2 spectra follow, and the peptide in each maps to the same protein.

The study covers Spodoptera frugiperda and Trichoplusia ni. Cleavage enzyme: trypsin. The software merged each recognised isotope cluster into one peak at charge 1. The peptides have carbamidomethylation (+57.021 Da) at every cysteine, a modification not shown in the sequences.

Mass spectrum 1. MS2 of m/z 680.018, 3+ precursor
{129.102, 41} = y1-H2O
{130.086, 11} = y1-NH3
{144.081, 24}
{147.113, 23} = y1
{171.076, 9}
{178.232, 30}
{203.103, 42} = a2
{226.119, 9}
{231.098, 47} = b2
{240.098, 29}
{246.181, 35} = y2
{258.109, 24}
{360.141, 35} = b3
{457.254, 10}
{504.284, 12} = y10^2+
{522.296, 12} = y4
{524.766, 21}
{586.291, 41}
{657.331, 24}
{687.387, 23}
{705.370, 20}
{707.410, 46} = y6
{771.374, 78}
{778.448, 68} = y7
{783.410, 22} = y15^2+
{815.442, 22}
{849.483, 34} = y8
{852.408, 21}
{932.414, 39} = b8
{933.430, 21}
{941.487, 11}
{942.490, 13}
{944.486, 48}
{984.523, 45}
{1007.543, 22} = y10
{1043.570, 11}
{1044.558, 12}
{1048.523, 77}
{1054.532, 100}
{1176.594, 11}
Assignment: TEELKESDVGTAAGKFEVK 0.99

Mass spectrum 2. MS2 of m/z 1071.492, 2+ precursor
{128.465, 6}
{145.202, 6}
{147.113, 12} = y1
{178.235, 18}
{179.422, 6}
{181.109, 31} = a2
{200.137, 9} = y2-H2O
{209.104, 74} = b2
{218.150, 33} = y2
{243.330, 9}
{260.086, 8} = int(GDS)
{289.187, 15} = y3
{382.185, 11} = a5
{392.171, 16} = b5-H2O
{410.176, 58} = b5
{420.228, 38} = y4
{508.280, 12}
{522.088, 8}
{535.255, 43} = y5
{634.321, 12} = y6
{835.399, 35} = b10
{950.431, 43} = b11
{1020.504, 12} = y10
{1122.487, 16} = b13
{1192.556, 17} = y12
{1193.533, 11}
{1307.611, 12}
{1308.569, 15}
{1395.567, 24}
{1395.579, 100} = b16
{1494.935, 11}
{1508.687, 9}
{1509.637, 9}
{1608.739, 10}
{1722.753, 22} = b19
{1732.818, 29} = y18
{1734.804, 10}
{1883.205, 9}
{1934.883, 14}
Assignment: HAGGSPSAGIDGDSGEIVDMAAK 0.99

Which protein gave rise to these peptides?
T-complex protein 1 subunit gamma (LOC113503333, A0A7E5WJN2, Trichoplusia ni).

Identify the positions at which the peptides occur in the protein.
TEELKESDVGTAAGKFEVK (337-355), HAGGSPSAGIDGDSGEIVDMAAK (467-489).

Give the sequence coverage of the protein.
The covered part amounts to 42 of 541 residues (8%).